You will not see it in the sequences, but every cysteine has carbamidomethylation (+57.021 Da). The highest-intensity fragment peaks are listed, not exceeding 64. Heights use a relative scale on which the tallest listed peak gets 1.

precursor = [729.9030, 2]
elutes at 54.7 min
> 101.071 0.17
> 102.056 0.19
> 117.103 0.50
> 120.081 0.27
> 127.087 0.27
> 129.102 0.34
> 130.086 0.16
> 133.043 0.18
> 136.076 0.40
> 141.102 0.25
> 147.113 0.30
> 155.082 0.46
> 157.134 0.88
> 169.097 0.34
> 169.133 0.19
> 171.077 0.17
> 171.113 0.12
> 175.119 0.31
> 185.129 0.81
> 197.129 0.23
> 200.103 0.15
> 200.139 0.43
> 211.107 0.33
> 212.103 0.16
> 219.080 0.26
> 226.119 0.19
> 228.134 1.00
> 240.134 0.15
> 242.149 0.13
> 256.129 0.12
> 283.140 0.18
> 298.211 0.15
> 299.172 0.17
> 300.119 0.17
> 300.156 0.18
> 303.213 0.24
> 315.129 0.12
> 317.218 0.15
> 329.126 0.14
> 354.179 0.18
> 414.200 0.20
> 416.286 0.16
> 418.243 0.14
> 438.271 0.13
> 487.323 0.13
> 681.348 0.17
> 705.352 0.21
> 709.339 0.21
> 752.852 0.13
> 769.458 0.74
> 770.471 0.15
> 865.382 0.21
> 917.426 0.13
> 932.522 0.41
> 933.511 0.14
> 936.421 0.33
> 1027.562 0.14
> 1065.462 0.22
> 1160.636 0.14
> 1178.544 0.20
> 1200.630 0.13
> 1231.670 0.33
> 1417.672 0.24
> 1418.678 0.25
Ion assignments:
147.113 y1
317.218 y3
416.286 y4
487.323 y5
769.458 y8
932.522 y9
1160.636 y11
1231.670 y12
228.134 b2
299.172 b3
414.200 b4
129.102 y1-18
130.086 y1-17
211.107 b2-17
200.139 a2
242.149 internal AAV
283.140 internal PNA
300.156 internal ADI
315.129 internal QAD
354.179 internal PNAA
101.071 imm(Q)
136.076 imm(Y)
Candidate sequences:
1. VQADIYPNAAVGLK, probability 0.99
Modified residues: none
Precursor mass error: +2.5 ppm
Explained intensity: 39%
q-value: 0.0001
Protein: Mitochondrial carrier protein (PANT1444_LOCUS5115, A0A7S0E9M4)
Protein's organism: Phaeocystis antarctica
Order not shown by the fragments: V1-Q2, P7-A9, G12-L13

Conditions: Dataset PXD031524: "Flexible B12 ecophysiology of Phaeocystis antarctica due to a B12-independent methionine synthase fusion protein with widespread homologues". Species sampled: Phaeocystis antarctica. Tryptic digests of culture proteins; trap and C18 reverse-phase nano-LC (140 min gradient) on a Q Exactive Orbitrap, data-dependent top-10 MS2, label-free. The proteins were cleaved with trypsin. Instrument | Q Exactive.